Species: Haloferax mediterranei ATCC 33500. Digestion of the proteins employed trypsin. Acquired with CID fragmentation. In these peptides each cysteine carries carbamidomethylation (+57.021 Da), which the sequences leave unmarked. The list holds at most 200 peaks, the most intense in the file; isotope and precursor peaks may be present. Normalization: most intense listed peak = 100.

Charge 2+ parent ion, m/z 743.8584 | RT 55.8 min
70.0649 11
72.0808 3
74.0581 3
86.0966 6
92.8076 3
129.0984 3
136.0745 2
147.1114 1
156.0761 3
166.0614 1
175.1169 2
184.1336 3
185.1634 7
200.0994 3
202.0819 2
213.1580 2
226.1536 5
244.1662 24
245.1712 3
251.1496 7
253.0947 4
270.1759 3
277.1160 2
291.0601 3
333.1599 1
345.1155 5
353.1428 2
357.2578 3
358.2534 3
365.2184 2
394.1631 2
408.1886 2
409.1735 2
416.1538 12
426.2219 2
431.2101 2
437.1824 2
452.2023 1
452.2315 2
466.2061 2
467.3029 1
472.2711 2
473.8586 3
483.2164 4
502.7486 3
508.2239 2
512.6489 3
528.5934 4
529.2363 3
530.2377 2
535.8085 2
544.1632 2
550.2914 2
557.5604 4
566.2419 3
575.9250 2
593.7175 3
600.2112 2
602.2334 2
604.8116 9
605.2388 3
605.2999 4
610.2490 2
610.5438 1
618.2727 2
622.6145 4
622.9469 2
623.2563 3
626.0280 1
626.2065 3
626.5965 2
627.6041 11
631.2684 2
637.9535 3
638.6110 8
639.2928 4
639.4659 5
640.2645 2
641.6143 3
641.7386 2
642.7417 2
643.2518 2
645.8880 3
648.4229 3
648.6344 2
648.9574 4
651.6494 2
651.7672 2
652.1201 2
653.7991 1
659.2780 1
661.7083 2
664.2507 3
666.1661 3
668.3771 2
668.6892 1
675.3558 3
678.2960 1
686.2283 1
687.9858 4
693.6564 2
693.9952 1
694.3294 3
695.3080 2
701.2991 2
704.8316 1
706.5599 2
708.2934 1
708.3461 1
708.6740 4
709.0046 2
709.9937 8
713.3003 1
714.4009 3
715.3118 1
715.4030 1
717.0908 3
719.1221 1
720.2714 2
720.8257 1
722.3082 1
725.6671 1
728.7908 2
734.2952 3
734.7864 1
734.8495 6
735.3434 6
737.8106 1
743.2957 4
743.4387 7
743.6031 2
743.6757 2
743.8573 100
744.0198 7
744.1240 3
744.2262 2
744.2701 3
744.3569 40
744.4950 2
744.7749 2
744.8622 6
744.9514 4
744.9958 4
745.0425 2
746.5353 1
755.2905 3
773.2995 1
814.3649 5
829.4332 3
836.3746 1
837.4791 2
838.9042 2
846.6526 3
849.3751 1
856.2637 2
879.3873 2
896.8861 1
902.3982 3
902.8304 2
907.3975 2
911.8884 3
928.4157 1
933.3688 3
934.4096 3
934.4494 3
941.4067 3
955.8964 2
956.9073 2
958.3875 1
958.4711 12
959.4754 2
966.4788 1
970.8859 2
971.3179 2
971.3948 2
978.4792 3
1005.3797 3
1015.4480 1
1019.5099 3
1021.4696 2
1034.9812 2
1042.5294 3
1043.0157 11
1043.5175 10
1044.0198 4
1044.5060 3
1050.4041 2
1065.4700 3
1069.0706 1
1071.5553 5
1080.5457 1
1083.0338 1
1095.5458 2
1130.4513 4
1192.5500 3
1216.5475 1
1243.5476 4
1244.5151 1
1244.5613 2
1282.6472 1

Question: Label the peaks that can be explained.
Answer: y1 at 147.1114, y2 at 244.1662, y4 at 472.2711, y6 at 714.4009, y7 at 829.4332, y8 at 958.4711, y9 at 1071.5553, y10²⁺ at 604.8116, b3 at 416.1538, b4 at 529.2363, b6 at 773.2995, b8 at 1015.4480, b8²⁺ at 508.2239, b9 at 1130.4513, b10 at 1243.5476, y2-H2O at 226.1536, y11-NH3²⁺ at 653.7991, b5-H2O at 640.2645, b6-H2O at 755.2905, precursor-H2O²⁺ at 734.8495, precursor²⁺ at 743.8573, Imm-P at 70.0649, Imm-L/I at 86.0966, Imm-Y at 136.0745, y2 M+1 at 245.1712, y6 M+1 at 715.4030, y8 M+1 at 959.4754, b10 M+1 at 1244.5613

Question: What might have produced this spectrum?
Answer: YDHIEDLEDIPK
How sure: 0.99

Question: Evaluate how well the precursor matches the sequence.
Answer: Error in ppm: +2.4 (calculated m/z 743.8566).

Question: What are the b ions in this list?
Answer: b3, b4, b6, b8, b9 and b10.

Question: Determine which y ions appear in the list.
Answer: y1, y2, y4, y6, y7, y8, y9 and y10.